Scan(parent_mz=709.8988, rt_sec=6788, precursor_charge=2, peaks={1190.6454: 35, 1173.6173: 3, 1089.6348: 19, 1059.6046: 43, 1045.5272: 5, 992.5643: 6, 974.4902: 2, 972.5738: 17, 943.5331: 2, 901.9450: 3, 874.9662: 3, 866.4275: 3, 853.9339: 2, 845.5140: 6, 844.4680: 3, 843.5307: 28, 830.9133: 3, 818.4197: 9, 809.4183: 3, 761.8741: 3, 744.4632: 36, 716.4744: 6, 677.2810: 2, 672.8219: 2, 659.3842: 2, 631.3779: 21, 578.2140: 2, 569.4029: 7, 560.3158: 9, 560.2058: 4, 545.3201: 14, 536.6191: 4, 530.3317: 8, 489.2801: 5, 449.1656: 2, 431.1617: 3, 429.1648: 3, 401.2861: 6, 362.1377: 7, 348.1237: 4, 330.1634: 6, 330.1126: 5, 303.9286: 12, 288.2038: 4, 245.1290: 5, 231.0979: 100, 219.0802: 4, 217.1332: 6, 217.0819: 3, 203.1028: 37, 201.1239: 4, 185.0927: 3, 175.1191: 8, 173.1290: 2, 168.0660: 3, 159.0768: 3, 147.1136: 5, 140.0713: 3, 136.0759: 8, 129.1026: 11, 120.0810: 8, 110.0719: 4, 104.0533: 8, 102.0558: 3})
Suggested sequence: TEVPFEFPLLVK
Probability: 0.99
Modifications: none
Molecular formula: C70H107N13O18
Error: -1.9 ppm
Intensity explained: 38%
Bond coverage: 8 of 11
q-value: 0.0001
Organism: Mus musculus
Precursor neutral mass: 1417.783 Da
Residues the ladder does not order: P4-F5, P8-L10
Annotation: [(102.06, "imm E"), (120.08, "imm F"), (129.10, "y1-H2O"), (147.11, "y1"), (203.10, "a2"), (231.10, "b2"), (330.16, "b3"), (545.32, "y9++"), (569.40, "y5"), (659.38, "y11++"), (716.47, "y6"), (845.51, "y7"), (1089.63, "y9"), (1173.62, "b10")]
Further peaks fit a co-eluting peptide: TEMSEVLTEILR (2+, m/z 710.87): y1 175.12, y2 288.20, b3 362.14, y3 401.29, y4 530.33, b5 578.21, y5 631.38, b6 677.28, y6 744.46, y7 843.53, y8 972.57, y9 1059.60, y10 1190.65

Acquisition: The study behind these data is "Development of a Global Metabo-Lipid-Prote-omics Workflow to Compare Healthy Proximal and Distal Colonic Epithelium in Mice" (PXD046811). The analysed material came from Mus musculus. Conditions of this sample: genotype: wild type; health: healthy. Cleavage enzyme: trypsin. Instrument: Q Exactive HF-X; fragmentation: HCD.